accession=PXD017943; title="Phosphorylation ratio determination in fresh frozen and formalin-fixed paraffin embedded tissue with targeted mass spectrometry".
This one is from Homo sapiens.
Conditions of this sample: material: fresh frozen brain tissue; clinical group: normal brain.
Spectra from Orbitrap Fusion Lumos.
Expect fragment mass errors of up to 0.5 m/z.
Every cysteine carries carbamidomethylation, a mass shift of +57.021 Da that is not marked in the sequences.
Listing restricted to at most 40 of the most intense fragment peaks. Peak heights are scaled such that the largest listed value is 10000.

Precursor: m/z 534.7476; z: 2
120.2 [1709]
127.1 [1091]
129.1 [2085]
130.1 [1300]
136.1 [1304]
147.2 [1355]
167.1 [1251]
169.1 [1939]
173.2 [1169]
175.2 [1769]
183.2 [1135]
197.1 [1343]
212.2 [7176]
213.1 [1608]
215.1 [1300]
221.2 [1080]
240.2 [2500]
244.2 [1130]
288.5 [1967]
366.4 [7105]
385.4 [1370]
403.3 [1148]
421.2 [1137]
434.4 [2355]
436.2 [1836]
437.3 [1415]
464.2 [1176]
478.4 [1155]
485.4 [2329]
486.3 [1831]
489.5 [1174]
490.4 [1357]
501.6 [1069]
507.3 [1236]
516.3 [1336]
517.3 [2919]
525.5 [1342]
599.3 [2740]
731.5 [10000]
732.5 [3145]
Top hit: ISHFT(ph)DLR, 0.35; else IHSFT(ph)DLR, 0.15; else IHS(ph)FTDLR, 0.15; else EAERLS(ph)QR, 0.05
Observed mass: 1067.481 Da
Identified fragments (top candidate): 120.2 is imm. F; 173.2 is a(2); 175.2 is y(1); 183.2 is b(2)-H2O; 288.5 is y(2); 366.4 is y(5) 2+; 385.4 is y(3)-H2O; 403.3 is y(3); 478.4 is y(7) 2+; 485.4 is b(4); 731.5 is y(5); 732.5 is y(5) isotope